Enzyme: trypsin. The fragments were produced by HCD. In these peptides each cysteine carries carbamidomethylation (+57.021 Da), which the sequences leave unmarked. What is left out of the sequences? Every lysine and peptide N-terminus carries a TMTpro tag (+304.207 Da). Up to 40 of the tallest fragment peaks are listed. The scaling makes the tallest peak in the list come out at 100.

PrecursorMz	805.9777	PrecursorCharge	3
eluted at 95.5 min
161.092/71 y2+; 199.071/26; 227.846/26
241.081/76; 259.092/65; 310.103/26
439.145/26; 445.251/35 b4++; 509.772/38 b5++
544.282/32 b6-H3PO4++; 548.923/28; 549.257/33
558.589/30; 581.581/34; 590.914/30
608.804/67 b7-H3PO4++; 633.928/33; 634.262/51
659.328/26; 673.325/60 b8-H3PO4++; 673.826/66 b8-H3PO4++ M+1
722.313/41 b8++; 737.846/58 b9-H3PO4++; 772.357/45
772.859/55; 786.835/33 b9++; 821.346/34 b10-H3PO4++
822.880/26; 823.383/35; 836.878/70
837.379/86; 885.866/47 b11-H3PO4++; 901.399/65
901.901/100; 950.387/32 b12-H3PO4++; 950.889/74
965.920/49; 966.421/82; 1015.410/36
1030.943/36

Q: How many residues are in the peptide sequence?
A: It contains 16 residues.

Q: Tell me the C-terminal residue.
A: A, alanine.

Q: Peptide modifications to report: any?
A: Yes, as follows: phosphorylation on S6 and phosphorylation on S10.

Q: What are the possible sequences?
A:
* RQYHES(+79.97)EEES(+79.97)EEEEAA [99%]

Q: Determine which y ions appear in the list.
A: y2.